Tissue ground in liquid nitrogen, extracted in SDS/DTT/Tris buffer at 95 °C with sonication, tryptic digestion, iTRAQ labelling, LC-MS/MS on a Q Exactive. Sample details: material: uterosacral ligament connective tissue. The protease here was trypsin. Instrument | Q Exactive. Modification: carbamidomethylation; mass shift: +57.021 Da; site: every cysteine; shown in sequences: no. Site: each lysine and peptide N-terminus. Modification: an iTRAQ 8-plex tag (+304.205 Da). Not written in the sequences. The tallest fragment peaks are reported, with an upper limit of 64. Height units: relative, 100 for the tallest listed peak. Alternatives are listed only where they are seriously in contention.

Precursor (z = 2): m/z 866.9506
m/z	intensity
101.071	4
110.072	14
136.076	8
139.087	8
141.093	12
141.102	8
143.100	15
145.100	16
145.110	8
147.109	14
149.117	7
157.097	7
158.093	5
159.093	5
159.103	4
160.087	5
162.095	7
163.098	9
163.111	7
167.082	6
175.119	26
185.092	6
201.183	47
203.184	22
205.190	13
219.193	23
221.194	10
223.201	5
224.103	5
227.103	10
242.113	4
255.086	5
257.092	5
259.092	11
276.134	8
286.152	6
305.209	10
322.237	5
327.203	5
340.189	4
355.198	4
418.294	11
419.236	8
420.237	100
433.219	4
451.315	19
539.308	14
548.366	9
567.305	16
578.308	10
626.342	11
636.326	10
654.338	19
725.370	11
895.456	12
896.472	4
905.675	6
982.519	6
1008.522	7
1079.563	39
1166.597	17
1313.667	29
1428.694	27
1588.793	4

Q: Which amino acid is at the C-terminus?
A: Arginine (R)

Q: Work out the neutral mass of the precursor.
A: 1731.887 Da, obtained as 2 × (m/z − 1.00728).

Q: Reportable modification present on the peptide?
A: No, none to report.

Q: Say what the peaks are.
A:
mz,ion
175.119,y1+ +R
578.308,y5+
725.370,y6+ +F
982.519,y9+ +SGI
1079.563,y10+ +P
1166.597,y11+ +S
1313.667,y12+ +F
420.237,b1+ +D
567.305,b2+ +F
654.338,b3+ +S
895.456,b6+ +PSG
1008.522,b7+ +I
158.093,y1-NH3+
286.152,y2-NH3+
433.219,y3-NH3+
636.326,b3-H2O+
539.308,a2+
626.342,a3+
157.097,SP-CO internal
167.082,SP-H2O internal
185.092,SP internal
224.103,PSG-H2O internal
242.113,PSG internal
276.134,FQ internal
355.198,PSGI internal
101.071,Imm-Q

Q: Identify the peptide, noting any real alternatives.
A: DFSPSGIFGAFQR, near certain, 99%

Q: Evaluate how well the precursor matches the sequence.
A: The deviation from the calculated m/z of 866.9516 is -1.2 ppm.

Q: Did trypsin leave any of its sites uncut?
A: None were missed.

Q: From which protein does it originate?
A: ATP synthase F(0) complex subunit f, mitochondrial (ATP5MF, P56134), residues 34 to 46.

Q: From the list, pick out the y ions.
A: y1, y5, y6, y9, y10, y11 and y12.